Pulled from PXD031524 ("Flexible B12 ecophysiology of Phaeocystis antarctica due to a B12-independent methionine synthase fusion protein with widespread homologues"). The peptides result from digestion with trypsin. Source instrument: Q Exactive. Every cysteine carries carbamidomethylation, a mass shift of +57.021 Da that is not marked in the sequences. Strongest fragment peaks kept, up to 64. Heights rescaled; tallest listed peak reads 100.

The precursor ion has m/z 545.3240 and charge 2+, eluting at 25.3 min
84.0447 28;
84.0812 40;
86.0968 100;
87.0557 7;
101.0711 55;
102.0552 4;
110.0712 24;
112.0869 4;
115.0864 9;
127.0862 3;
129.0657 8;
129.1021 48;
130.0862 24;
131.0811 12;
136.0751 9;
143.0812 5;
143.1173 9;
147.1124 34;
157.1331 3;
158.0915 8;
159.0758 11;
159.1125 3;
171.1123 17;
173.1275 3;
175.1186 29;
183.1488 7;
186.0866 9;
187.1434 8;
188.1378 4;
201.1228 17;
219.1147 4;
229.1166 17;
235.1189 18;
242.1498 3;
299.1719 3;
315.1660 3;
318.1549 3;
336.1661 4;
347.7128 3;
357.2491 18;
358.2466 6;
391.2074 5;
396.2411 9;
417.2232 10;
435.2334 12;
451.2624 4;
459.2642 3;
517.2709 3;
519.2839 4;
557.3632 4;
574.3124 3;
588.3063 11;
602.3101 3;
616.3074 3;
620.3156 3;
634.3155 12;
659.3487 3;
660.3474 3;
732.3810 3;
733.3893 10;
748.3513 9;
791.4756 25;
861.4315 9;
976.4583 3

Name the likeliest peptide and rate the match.
IGQPHTVPIK (high)

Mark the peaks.
86.0968 L/I immonium, 101.0711 Q immonium, 129.1021 y(1)-H2O, 84.0812 K-NH3 immonium, 147.1124 y(1), 84.0447 Q-NH3 immonium, 791.4756 y(7), 110.0712 H immonium, 130.0862 y(1)-NH3, 357.2491 y(3), 171.1123 b(2), 435.2334 int(PHTV), 733.3893 b(7), 396.2411 y(7) 2+, 143.1173 a(2), 557.3632 y(5), 451.2624 y(8)-H2O 2+, 336.1661 int(PHT), 299.1719 b(3), 318.1549 int(PHT-H2O), 347.7128 y(6) 2+

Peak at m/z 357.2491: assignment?
What appears at m/z 357.2491 is y(3), namely the last 3 residues (PIK), charge 1+.

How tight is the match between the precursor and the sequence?
-0.7 ppm, based on a calculated m/z of 545.3244.

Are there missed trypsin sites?
None.